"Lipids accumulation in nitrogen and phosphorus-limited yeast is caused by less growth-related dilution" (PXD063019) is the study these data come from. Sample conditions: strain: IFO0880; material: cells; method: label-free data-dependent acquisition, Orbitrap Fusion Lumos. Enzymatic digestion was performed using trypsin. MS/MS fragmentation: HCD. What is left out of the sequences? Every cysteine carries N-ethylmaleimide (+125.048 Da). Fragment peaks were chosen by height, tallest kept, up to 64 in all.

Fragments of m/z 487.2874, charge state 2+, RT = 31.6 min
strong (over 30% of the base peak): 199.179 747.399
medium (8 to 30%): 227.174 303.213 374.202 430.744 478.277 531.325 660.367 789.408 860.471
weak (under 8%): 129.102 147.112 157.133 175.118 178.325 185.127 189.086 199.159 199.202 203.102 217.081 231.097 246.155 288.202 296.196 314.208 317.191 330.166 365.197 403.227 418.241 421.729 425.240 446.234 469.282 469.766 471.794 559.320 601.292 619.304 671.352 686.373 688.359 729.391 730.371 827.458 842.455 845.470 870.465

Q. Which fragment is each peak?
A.
y1-18: 129.102
y1: 147.112
int(SE-28): 189.086
a2: 199.179
int(SE): 217.081
b2: 227.174
b3-18: 296.196
y2: 303.213
b3: 314.208
int(LSE): 330.166
y6-18(2+): 365.197
y6(2+): 374.202
y3: 418.241
b4-18: 425.240
y7(2+): 430.744
prec-18(2+): 478.277
y4: 531.325
y5: 660.367
b6: 671.352
y6-18: 729.391
y6-17: 730.371
y6: 747.399
b7: 827.458
y7: 860.471

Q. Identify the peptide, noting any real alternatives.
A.
* LLSELDRK, secure, 99%
Likely interfering peptide: IATEIEAAR/2 at m/z 487.27, with y1 175.118, b2 185.127, y2 246.155, y3 317.191, y4 446.234, y5 559.320, y6 688.359, y7 789.408